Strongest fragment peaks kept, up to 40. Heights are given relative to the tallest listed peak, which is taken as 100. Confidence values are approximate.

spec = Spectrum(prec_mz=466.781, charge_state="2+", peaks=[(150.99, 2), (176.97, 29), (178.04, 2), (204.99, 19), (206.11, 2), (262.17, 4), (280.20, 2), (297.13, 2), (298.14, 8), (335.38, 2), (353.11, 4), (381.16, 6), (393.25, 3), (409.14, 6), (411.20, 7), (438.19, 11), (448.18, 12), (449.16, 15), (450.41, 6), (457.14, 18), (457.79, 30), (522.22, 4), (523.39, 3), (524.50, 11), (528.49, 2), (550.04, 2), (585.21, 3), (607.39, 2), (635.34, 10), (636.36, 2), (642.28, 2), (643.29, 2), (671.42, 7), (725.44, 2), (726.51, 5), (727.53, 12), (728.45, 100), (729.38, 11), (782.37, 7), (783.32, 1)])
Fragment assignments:
- 150.99: y1
- 298.14: y2
- 411.20: y3
- 524.50: y4
- 671.42: y5
- 728.45: y6
- 438.19: y7++
- 204.99: b2
- 262.17: b3
- 409.14: b4
- 522.22: b5
- 635.34: b6
- 782.37: b7
- 280.20: y2-H2O
- 393.25: y3-H2O
- 176.97: a2
- 381.16: a4
- 457.79: precursor-H2O++
- 636.36: b6 M+1
- 729.38: y6 M+1
- 783.32: b7 M+1
Matches:
1. GFGFILFK(+4.03) - 0.99
Elemental formula: C49H65[2H]4N9O9
Backbone bonds with an ion: 7 of 7
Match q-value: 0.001
Protein match: Heterogeneous nuclear ribonucleoprotein A/B (HNRNPAB, Q99729)
Position in protein: 111-118
Species: Homo sapiens
Order not fixed by the main ion series: none

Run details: organism=Homo sapiens. Experimental condition: strain: Flp-In T-REx 293; material: cells; time: 3 h induction. Proteins were proteolysed with trypsin. Data acquired on LTQ Orbitrap Elite. Fragment masses are of low resolution, good to about 0.5 m/z.